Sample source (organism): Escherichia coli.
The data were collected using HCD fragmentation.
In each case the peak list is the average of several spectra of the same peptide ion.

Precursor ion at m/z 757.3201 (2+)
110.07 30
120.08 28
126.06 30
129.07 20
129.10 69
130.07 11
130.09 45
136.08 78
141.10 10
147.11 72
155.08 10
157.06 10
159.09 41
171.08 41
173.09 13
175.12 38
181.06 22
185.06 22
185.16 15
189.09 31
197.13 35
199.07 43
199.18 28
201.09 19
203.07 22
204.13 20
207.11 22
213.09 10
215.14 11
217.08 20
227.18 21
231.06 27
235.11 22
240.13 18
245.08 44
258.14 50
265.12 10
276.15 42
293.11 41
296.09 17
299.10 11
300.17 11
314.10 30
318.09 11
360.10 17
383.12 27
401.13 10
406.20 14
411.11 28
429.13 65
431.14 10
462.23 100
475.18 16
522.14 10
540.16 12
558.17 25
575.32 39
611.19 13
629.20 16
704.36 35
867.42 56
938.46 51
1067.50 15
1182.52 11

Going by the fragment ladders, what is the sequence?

From precursor m/z 757.3201 and charge 2+, the neutral mass comes to 1512.626 Da.

Stepping through the y ions from the C-terminus, beginning from water plus a proton (19.018):
y1 147.11: +128.09 = K
y2 276.15: +129.04 = E
y3 462.23: +186.08 = W
y4 575.32: +113.09 = L/I
y5 704.36: +129.04 = E
y6 867.42: +163.06 = Y
y7 938.46: +71.04 = A
y8 1067.50: +129.04 = E
y9 1182.52: +115.02 = D
MH+ exceeds the last y ion by 331.11, corresponding to an open gap

Result: [gap 331.11]DEAYELWEK, incomplete where a mass is shown. Each L may be isoleucine.

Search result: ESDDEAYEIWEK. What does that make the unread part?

331.11: ESD, 331.102 by calculation
Total: 1512.626 Da calculated, 1512.626 Da from the precursor.

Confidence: confident
Assignments:
- y1, 147.11
- y2, 276.15
- y3, 462.23
- y4, 575.32
- y5, 704.36
- y6, 867.42
- y7, 938.46
- y8, 1067.50
- y9, 1182.52
- b2, 217.08
- y1-H2O, 129.10
- y1-NH3, 130.09
- y2-H2O, 258.14
- b2-H2O, 199.07
- b3-H2O, 314.10
- b4-H2O, 429.13
- b5-H2O, 558.17
- b6-H2O, 629.20
- a2, 189.09
- EA-CO internal, 173.09
- SD-H2O internal, 185.06
- EA internal, 201.09
- SD internal, 203.07
- AY-CO internal, 207.11
- DD internal, 231.06
- AY internal, 235.11
- DE internal, 245.08
- YE-CO internal, 265.12
- YE internal, 293.11
- IW internal, 300.17
- SDD internal, 318.09
- DDE internal, 360.10
- YEI internal, 406.20
- DDEA internal, 431.14
- Imm-Y, 136.08
- Imm-W, 159.09